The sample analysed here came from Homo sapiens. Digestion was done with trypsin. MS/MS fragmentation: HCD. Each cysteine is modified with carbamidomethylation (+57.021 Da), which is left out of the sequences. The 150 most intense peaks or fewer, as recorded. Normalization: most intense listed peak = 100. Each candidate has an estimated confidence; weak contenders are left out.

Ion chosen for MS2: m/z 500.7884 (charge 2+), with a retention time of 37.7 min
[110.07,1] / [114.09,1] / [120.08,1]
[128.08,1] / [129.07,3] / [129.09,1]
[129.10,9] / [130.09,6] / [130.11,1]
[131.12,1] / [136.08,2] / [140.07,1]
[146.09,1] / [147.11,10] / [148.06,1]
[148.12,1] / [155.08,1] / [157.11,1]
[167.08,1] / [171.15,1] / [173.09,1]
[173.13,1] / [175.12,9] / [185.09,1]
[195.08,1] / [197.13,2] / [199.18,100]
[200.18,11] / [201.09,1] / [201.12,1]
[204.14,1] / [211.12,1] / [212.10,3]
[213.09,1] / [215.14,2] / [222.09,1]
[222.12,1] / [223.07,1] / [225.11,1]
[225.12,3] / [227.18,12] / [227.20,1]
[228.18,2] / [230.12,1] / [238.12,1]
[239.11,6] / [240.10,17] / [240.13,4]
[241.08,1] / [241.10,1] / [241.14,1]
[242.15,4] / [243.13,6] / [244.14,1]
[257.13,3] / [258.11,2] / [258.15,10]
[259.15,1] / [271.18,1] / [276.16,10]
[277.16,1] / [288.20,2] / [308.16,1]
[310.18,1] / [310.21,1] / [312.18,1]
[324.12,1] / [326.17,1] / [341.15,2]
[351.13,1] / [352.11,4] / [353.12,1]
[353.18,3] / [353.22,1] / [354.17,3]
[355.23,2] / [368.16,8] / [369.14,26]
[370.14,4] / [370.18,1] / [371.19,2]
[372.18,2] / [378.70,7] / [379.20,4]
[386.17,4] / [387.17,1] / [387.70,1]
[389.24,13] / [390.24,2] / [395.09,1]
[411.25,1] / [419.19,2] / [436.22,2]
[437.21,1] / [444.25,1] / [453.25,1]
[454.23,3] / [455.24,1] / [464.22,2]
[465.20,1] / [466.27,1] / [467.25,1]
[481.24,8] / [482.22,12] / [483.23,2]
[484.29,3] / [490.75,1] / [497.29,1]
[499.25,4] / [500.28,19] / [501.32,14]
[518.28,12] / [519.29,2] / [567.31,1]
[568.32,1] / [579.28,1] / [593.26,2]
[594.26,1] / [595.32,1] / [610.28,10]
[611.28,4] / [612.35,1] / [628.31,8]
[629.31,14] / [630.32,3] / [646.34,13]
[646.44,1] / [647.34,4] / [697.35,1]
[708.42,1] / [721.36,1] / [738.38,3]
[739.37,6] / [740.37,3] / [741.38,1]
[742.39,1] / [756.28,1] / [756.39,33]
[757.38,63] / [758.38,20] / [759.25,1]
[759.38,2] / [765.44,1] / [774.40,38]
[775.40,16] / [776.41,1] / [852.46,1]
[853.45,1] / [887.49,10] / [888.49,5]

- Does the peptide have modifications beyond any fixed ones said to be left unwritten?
  Yes. To be listed: deamidation on Q5.

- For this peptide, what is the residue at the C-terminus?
  Residue: lysine (K).

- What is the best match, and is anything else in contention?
  1. LIQQQ(+0.98)LEK: firm, 99%

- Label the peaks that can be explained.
  129.10 y1-H2O, 130.09 y1-NH3, 130.11 y1-H2O 13C, 147.11 y1, 148.12 y1 13C, 199.18 a2, 200.18 a2 13C, 215.14 Q(+0.98)L-CO internal, 227.18 b2, 228.18 b2 13C, 230.12 QQ(+0.98)-CO internal, 242.15 IQ internal, 243.13 Q(+0.98)L internal, 244.14 Q(+0.98)L internal 13C, 257.13 QQ internal, 258.11 QQ(+0.98) internal, 258.15 y2-H2O, 259.15 y2-H2O 13C, 276.16 y2, 277.16 y2 13C, 354.17 Q(+0.98)LE-H2O internal, 355.23 b3, 371.19 QQ(+0.98)L internal, 372.18 Q(+0.98)LE internal, 378.70 y6-H2O 2+, 379.20 y6-H2O 2+ 13C, 386.17 QQQ(+0.98) internal, 387.17 QQQ(+0.98) internal 13C, 387.70 y6 2+, 389.24 y3, 390.24 y3 13C, 444.25 y7 2+, 466.27 b4-NH3, 499.25 IQQQ(+0.98) internal, 518.28 y4, 519.29 y4 13C, 629.31 y5-NH3, 630.32 y5-NH3 13C, 646.34 y5, 647.34 y5 13C, 756.39 y6-H2O, 757.38 y6-NH3, 758.38 y6-NH3 13C, 759.38 y6-NH3 13C2, 774.40 y6, 775.40 y6 13C, 776.41 y6 13C2, 887.49 y7, 888.49 y7 13C

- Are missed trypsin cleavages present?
  The peptide contains none.

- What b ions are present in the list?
  b2 and b3.

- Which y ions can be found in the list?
  y1, y2, y3, y4, y5, y6 and y7.